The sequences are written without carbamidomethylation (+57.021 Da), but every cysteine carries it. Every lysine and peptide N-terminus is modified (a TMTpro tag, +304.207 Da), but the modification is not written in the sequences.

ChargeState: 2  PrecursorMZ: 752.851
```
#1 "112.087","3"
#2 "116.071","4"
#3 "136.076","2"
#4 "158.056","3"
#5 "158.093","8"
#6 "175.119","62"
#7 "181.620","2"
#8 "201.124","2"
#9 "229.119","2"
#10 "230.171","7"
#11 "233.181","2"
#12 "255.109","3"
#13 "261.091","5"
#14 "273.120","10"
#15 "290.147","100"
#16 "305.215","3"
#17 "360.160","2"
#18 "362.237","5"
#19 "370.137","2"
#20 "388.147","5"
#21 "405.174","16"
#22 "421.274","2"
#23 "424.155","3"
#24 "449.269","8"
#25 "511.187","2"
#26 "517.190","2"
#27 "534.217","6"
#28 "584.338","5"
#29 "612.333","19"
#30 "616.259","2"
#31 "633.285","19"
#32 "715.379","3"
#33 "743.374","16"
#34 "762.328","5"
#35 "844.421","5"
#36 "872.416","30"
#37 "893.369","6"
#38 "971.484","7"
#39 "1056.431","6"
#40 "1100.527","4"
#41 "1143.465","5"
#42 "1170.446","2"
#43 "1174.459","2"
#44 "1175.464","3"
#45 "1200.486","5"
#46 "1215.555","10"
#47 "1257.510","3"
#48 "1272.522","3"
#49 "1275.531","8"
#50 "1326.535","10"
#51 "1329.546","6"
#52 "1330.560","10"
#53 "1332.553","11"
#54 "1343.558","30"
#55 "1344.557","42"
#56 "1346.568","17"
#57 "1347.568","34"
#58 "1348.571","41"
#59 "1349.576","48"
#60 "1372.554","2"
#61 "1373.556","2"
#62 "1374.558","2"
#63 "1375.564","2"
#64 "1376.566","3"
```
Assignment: GSYMEVEDN[+0.9840]R
Confidence: confident
Modifications: deamidation on N9
Molecular formula: C56[13C]7H98N14[15N]2O24S
Matched intensity: 56%
Bonds covered: 9 of 9
Species: Mus musculus
Order not fixed by the main ion series: none
Peak identities: y1 175.119 | y2 290.147 | y3 405.174 | y4 534.217 | y5 633.285 | y6 762.328 | y7 893.369 | y8 1056.431 | y9 1143.465 | b1 362.237 | b2 449.269 | b3 612.333 | b4 743.374 | b5 872.416 | b6 971.484 | b7 1100.527 | b8 1215.555 | y1-NH3 158.093 | y2-NH3 273.120 | y3-NH3 388.147 | y4-NH3 517.190 | y5-NH3 616.259 | a2 421.274 | a3 584.338 | a4 715.379 | a5 844.421 | internal EV-CO 201.124 | internal EV 229.119 | internal ME 261.091 | internal MEV 360.160 | internal YME 424.155 | internal SYME 511.187 | R-NH3 immonium 112.087 | Y immonium 136.076 | tag ion 305.215

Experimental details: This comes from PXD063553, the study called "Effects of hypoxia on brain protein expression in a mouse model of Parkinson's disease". Material from Mus musculus was analysed. Sample details: strain: C57BL/6J; material: substantia nigra; extract: phosphopeptide enrichment (Fe-NTA); method: TMTpro multiplex, Orbitrap LC-MS/MS; mixed conditions: alpha-synuclein monomer or preformed fibril injection, normoxia (21% oxygen) or hypoxia (11% oxygen). Protease for the digest: trypsin. The experiment used HCD for fragmentation.